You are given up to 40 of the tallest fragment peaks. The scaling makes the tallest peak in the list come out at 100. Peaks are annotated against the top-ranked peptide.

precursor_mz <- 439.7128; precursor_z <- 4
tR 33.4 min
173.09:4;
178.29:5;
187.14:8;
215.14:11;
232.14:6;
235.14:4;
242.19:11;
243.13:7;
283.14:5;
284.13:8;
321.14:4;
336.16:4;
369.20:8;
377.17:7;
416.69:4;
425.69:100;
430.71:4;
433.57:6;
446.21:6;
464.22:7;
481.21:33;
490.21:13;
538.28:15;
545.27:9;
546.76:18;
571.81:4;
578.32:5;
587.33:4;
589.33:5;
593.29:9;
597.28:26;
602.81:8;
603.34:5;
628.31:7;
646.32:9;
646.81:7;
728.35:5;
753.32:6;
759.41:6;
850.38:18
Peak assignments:
y(2)	232.14
y(3)	369.20
y(5)	593.29
y(6)	753.32
y(6)++	377.17
y(7)	850.38
y(7)++	425.69
y(7)+++	284.13
y(8)++	490.21
y(9)++	546.76
y(10)++	597.28
y(11)++	646.81
y(12)++	728.35
b(5)	464.22
y(7)-H2O++	416.69
y(8)-H2O++	481.21
b(4)-H2O	283.14
b(5)-H2O	446.21
b(6)-H2O	545.27
b(7)-H2O	646.32
b(8)-H2O	759.41
int. AT	173.09
int. TL-CO	187.14
int. TL	215.14
int. LE	243.13
int. TAY	336.16
Top hit: GATAYVTLEPC[Carbamidomethyl]SHHGR
Certainty: near certain, 99%
Modifications: carbamidomethylation on C11; Molecular formula: C74H114N24O24S; Intensity explained: 80%; Backbone bonds with an ion: 10 of 15; Organism: Escherichia coli; Precursor neutral mass: 1754.822 Da; Order not shown by the fragments: G1-A4, S12-H13, G15-R16

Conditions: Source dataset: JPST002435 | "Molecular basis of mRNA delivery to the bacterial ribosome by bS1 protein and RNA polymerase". Organism of origin: Escherichia coli. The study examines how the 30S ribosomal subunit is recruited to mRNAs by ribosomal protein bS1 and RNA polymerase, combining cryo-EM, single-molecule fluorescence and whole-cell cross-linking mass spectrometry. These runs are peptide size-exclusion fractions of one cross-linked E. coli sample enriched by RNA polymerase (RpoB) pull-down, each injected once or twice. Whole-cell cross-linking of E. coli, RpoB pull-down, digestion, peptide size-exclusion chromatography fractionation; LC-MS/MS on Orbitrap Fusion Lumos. Sample conditions: fraction: peptide SEC fraction 11. For digestion, trypsin was used. MS instrument: Orbitrap Fusion Lumos | fragmentation: HCD.